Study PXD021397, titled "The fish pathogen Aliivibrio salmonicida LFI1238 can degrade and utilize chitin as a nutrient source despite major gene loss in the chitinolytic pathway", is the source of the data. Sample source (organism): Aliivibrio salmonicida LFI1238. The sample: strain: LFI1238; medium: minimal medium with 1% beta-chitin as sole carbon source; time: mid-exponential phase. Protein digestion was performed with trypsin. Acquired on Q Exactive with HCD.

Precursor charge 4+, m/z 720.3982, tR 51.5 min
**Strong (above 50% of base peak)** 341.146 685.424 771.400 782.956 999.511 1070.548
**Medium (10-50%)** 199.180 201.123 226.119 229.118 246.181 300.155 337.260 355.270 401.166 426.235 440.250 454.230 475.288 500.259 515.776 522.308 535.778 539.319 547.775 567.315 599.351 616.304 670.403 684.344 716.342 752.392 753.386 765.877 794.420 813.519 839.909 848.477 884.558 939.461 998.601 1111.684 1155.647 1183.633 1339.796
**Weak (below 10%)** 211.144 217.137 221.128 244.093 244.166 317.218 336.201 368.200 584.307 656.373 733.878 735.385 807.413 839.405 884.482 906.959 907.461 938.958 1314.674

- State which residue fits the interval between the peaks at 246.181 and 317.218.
  Delta = 71.037; match: alanine (A) (residue mass 71.037).

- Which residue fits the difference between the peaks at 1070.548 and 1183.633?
  Gap 113.085: leucine or isoleucine (L/I), residue mass 113.084.

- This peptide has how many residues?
  The peptide has 27 residues.

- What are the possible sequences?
  ERLSLGDLDAIMPQDLINAKPISAAVK
Confidence in the match: firm, 99%
Next best: none

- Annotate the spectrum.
  201.123 [LS internal] | 211.144 [PI internal] | 226.119 [PQ internal] | 229.118 [DL internal] | 244.093 [QD internal] | 246.181 [y2] | 300.155 [LDA internal] | 317.218 [y3] | 341.146 [PQD internal] | 401.166 [GDLD internal] | 440.250 [PISAA internal] | 454.230 [PQDL internal] | 475.288 [y5] | 500.259 [b9(2+)] | 522.308 [y15(3+)] | 535.778 [b10(2+)] | 539.319 [PISAAV internal] | 567.315 [PQDLI internal] | 599.351 [b5] | 656.373 [b6] | 670.403 [y13(2+)] | 685.424 [y7] | 753.386 [b7-H2O] | 771.400 [b7] | 782.956 [y15(2+)] | 813.519 [y8] | 848.477 [y16(2+)] | 884.482 [b8] | 884.558 [y9] | 998.601 [y10] | 999.511 [b9] | 1070.548 [b10] | 1111.684 [y11] | 1183.633 [b11] | 1314.674 [b12] | 1339.796 [y13]

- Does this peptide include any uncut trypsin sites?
  Count: 1. Location: after R2.

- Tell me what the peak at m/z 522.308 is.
  m/z 522.308 is assigned as y15(3+), that is, the last 15 residues (PQDLINAKPISAAVK), charge 3+.